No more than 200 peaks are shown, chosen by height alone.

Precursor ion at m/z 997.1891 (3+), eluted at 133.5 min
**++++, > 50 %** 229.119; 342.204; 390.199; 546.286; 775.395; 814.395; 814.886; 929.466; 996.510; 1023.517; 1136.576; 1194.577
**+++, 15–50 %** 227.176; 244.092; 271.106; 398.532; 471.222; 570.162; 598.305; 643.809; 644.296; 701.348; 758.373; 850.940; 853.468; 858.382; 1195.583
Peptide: LDSDEQKIQNDIIDILLTFTQGVNEK
Match probability: 90%
Calculated mass: 2988.5292 Da; Precursor mass error: +5.5 ppm; Share of listed intensity explained: 58%; Bond coverage: 9 of 25; Protein's organism: Homo sapiens; Order not fixed by the main ion series: L1-D2, S3-I8, Q9-D11, I12-D14, T18-F19, T20-Q21, G22-V23, N24-K26
Ions assigned: 390.199: y3 | 546.286: y5 | 775.395: y7 | 1023.517: y9 | 1136.576: y10 | 229.119: b2 | 929.466: b8 | 643.809: b11++ | 814.395: b14++ | 758.373: y7-NH3 | 227.176: internal II | 244.092: internal NE | 342.204: internal DII | 471.222: internal IQND

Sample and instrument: The sample material stems from Homo sapiens. Recorded for this sample: strain: SW1710; material: cultured cells; genotype: empty vector control; health: urothelial carcinoma; medium: DMEM GlutaMAX with 10% fetal calf serum. Digest: trypsin. MS2 spectra: HCD, acquired on Q Exactive.